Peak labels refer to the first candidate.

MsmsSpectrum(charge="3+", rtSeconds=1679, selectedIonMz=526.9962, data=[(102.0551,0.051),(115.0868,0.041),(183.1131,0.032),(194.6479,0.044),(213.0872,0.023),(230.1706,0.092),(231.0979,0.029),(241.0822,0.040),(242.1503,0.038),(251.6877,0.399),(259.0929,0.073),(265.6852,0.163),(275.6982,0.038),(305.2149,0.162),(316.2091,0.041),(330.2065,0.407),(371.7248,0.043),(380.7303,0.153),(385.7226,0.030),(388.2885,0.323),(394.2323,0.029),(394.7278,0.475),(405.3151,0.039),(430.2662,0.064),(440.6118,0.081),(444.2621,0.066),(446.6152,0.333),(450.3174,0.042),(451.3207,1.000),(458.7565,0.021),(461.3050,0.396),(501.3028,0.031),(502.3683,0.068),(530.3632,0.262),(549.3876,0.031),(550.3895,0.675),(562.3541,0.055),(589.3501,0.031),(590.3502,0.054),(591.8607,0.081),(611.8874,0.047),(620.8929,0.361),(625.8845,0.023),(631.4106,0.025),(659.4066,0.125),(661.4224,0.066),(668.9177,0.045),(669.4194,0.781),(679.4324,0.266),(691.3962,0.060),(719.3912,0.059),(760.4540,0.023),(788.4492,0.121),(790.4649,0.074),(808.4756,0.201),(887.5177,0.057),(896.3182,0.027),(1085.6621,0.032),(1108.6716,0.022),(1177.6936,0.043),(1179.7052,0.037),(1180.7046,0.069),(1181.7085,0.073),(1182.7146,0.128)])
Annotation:
ion	m/z
immonium E	102.0551
internal-EE-CO	231.0979
internal-EE-H2O	241.0822
b3+	242.1503
internal-EE	259.0929
y2++	275.6982
tag ion	305.2149
y6+++	446.6152
y1+	451.3207
internal-PK(+304.21)-CO	502.3683
internal-PK(+304.21)	530.3632
y2+	550.3895
internal-K(+304.21)E	562.3541
y5-H2O++	611.8874
y5++	620.8929
internal-PK(+304.21)E	659.4066
y3-H2O+	661.4224
y6++	669.4194
y3+	679.4324
internal-K(+304.21)EE	691.3962
internal-PK(+304.21)EE	788.4492
y4-H2O+	790.4649
y4+	808.4756
internal-PK(+304.21)EEV	887.5177
Peptide matches:
1. AGIPK(+304.21)EEVK(+304.21)	almost certain, 99%
PTMs: a TMTpro tag on K5 and a TMTpro tag on K9 | Molecular formula: C59[13C]14H125N13[15N]4O20 | Share of listed intensity explained: 56% | Bond coverage: 6 of 8 | Source protein: Acetyl-CoA acetyltransferase, mitochondrial (Acat1, Q8QZT1) | Location: 76-84 | Species: Mus musculus | Order not shown by the fragments: A1-I3

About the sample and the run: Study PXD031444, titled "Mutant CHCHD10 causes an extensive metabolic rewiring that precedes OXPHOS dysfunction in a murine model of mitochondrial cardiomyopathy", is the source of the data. Origin (species): Mus musculus. The sample: material: heart. Digestion of the proteins employed trypsin. MS2 spectra: HCD, acquired on Orbitrap Fusion Lumos.